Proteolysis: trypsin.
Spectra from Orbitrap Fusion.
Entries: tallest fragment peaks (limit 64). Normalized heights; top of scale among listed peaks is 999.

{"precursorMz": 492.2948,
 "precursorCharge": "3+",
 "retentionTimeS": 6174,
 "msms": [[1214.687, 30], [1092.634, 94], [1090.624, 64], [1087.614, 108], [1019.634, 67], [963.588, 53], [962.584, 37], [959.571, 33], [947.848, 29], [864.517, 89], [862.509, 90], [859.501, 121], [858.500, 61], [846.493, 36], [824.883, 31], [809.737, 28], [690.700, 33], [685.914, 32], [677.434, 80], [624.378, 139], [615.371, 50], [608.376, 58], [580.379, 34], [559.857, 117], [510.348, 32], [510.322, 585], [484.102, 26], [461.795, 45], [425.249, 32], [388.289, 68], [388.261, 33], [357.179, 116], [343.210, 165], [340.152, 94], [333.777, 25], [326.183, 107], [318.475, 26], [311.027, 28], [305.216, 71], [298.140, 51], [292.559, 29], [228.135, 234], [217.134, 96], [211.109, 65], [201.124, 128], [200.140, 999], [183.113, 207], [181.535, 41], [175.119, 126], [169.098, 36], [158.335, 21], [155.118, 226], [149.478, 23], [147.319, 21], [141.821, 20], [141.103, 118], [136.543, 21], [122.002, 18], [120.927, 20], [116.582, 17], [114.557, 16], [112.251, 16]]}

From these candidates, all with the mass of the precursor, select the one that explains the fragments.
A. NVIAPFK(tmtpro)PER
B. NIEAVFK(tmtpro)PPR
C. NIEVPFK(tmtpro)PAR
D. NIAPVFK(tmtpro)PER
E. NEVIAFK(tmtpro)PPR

Answer: C

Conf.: 99%
Identified fragments: 200.140 is a2; 510.322 is y6^2+; 228.135 is b2; 343.210 is y3; 624.378 is y8^2+; 175.119 is y1; 141.103 is int(PA-CO); 559.857 is y7^2+; 357.179 is b3; 326.183 is y3-NH3; 340.152 is b3-NH3; 677.434 is int(PFK(tmtpro)); 305.216 is intact tag; 1019.634 is y6; 211.109 is b2-NH3; 615.371 is b8^2+; 461.795 is y5^2+; 169.098 is int(PA); 580.379 is int(FK(tmtpro)); 388.261 is y4^2+